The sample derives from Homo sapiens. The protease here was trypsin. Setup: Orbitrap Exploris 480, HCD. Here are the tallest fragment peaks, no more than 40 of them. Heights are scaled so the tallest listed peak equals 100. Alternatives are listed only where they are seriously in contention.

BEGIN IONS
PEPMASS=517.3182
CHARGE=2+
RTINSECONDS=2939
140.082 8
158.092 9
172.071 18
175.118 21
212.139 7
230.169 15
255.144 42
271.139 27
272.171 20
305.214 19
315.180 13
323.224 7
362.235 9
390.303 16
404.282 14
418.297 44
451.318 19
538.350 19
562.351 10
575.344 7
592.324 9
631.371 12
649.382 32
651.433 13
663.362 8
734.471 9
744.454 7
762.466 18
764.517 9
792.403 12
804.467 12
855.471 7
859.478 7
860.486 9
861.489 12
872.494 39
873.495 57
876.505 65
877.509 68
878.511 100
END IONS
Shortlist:
1. [TMTpro]-VSASLPR, tentative
2. [TMTpro]-GISSLPR, speculative
Different peptides fit this precursor.
Precursor neutral mass: 1032.622 Da
Peak assignments, taking the likeliest candidate:
y1-NH3+: 158.09
y1+: 175.12
y2-NH3+: 255.14
y2+: 272.17
cleaved tag: 305.21
b1+: 404.28
b3+: 562.35
b4-H2O+: 631.37
b4+: 649.38
a5+: 734.47
b5-H2O+: 744.45
b5+: 762.47